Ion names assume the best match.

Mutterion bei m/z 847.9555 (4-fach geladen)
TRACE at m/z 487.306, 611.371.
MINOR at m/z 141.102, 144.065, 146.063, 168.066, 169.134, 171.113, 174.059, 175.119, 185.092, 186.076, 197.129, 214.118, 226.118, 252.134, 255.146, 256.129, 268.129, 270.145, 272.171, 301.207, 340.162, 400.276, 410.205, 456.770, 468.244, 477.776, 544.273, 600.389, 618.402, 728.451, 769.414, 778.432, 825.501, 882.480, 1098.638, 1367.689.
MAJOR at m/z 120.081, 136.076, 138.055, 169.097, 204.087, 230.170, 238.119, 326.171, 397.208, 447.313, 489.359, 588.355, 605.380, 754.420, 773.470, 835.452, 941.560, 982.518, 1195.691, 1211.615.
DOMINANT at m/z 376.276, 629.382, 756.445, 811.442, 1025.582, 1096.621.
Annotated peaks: 175.12 -> y_1 +R; 272.17 -> y_2 +P; 754.42 -> y_8; 811.44 -> y_9 +G; 882.48 -> y_10 +A; 1211.62 -> y_15; 185.09 -> b_2 +[Acetyl]-AA; 629.38 -> b_4 +SK[TMT6plex]; 825.50 -> b_6 +PV; 477.78 -> b_7++ +E; 1025.58 -> b_8 +A; 1096.62 -> b_9 +A; 1195.69 -> b_10 +V; 255.15 -> y_2-NH3; 611.37 -> b_4-H2O; 214.12 -> internal AAA; 226.12 -> internal AGP; 238.12 -> internal PGT-H2O; 256.13 -> internal PGT; 326.17 -> internal PVE; 397.21 -> internal PVEA; 468.24 -> internal PVEAA; 230.17 -> tag ion
Suggested sequence: [Acetyl]-AASK[TMT6plex]PVEAAVVAAAVPSSGSGVGGGGTAGPGTGGLPR
Posterior probability: 0.90
Monoisotopic mass: 3387.7949 Da
Mass error: -0.6 ppm
From protein: Mitochondrial import receptor subunit TOM70 (TOMM70, O94826)
Location: 2-38
Neutral mass: 3387.793 Da
Order not fixed by the main ion series: A1-A2, S3-K4, P5-V6, V11-V22, G23-T27, P30-L35

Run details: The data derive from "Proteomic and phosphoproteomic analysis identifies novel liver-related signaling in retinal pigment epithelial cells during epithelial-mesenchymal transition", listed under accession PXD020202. The biological material was derived from Homo sapiens. Experimental condition: strain: hiPSC-derived retinal pigment epithelium (from IMR-90 fibroblast iPSCs); material: cells. Proteins were digested with trypsin. Acquisition instrument: Q Exactive. Fragment peaks have been charge-reduced to 1+ wherever their charge could be determined.